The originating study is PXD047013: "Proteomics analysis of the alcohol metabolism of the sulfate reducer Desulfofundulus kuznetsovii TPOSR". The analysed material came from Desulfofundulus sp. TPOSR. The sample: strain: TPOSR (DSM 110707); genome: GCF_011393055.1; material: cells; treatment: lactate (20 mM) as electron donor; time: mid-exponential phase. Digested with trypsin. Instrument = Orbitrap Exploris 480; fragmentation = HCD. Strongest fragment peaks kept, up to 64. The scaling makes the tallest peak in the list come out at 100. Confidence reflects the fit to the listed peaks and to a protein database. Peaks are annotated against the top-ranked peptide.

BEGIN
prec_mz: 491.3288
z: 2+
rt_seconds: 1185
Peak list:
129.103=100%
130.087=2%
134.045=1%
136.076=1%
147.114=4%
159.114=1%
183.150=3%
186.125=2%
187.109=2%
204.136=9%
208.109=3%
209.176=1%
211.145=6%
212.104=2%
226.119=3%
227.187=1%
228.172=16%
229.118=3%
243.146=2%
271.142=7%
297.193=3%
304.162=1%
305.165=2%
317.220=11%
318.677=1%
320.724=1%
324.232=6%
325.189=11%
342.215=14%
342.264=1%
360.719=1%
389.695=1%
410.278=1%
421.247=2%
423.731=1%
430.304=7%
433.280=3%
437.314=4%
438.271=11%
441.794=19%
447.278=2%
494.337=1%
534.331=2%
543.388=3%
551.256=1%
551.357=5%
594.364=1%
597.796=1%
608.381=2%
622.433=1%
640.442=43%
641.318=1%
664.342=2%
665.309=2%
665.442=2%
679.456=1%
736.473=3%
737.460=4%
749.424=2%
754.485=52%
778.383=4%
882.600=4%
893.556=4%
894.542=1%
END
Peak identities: 129.103 (y1-18), 130.087 (y1-17), 147.114 (y1), 186.125 (y2-18), 187.109 (y2-17), 204.136 (y2), 211.145 (b2-17), 212.104 (NP internal), 228.172 (b2), 243.146 (KN internal), 317.220 (y3), 320.724 (y6(2+)), 324.232 (PLI internal), 325.189 (b3-17), 342.215 (b3), 430.304 (y4), 433.280 (y8-17(2+)), 437.314 (PLIL internal), 438.271 (NPLI internal), 441.794 (y8(2+)), 494.337 (PLILG internal), 543.388 (y5), 640.442 (y6), 665.442 (b6), 737.460 (y7-17), 754.485 (y7)
Candidates:
1) VKNPLILGK (prob. 0.99)
Calculated monoisotopic mass: 980.6383 Da
Explained intensity: 81%
Cleavages seen: 8 of 8
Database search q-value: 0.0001
Precursor neutral mass: 980.643 Da